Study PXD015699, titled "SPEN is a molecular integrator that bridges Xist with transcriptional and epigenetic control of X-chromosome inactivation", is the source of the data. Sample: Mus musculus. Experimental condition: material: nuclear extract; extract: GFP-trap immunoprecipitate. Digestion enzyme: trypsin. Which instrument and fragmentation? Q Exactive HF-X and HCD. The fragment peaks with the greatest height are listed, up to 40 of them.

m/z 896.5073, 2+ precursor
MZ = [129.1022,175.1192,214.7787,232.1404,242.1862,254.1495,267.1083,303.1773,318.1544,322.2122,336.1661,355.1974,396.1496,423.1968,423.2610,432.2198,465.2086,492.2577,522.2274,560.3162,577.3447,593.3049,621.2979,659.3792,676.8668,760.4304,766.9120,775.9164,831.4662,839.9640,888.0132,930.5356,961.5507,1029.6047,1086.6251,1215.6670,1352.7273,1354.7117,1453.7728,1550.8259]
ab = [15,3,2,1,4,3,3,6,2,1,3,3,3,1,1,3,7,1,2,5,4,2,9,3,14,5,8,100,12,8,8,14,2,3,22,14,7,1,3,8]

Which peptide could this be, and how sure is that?
LKPTHEGVVATVKEAGR
Confidence in the match: 0.99
Lower-ranked matches: none found

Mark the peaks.
y1 175.1192, y2 232.1404, b2 242.1862, internal HE 267.1083, y3 303.1773, internal PTH-18 318.1544, b3-17 322.2122, internal PTH 336.1661, internal HEGV 423.1968, b4-17 423.2610, y4 432.2198, internal PTHE 465.2086, internal PTHEG 522.2274, y5 560.3162, b5 577.3447, internal PTHEGV 621.2979, y6 659.3792, y13^2 676.8668, y7 760.4304, y15-18^2 766.9120, y15^2 775.9164, y8 831.4662, y16^2 839.9640, y9 930.5356, b9 961.5507, y10 1029.6047, y11 1086.6251, y12 1215.6670, y13 1352.7273, y14 1453.7728, y15 1550.8259

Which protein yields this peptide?
Nuclear receptor corepressor 2 (Ncor2, Q9WU42), residues 1377 to 1393.

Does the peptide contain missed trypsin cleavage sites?
Missed cleavage count: 1; located after K13.